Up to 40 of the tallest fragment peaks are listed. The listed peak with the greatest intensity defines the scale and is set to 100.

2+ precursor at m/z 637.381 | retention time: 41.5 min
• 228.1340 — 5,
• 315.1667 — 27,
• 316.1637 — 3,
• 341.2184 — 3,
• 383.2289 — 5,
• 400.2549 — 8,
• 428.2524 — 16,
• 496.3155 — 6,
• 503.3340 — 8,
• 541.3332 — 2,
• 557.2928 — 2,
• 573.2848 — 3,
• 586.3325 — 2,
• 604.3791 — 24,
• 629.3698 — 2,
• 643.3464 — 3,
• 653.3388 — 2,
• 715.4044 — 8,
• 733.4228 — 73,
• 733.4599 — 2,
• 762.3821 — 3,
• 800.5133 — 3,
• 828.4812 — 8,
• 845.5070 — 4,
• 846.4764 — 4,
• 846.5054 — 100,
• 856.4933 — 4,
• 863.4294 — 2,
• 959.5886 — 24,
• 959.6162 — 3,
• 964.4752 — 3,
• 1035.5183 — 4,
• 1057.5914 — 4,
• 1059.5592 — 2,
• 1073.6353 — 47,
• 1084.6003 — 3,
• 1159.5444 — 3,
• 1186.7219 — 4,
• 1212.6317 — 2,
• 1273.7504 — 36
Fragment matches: 503.3340 y4 | 604.3791 y5 +T | 733.4228 y6 +E | 846.5054 y7 +I | 959.5886 y8 +I | 1073.6353 y9 +N | 1186.7219 y10 +L | 315.1667 b3 +SLN | 428.2524 b4 +I | 541.3332 b5 +I | 715.4044 y6-18 | 400.2549 a4 | 1273.7504 precursor | 228.1340 int(LN) | 341.2184 int(LNI)
First choice: SLNIIETSLKR
Conf.: 0.99
Molecular formula: C55H100N16O18
Matched intensity: 82%
Bonds covered: 7 of 10
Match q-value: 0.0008
Observed mass: 1272.747 Da
Order taken from the database: S8-R11

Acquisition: The sample is from Adineta vaga. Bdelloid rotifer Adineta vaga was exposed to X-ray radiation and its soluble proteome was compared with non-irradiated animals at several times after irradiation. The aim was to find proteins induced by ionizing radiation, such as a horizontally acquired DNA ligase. Recorded for this sample: material: whole animal soluble protein extract. The protein sample was treated with trypsin for digestion. MS/MS acquired on timsTOF Pro.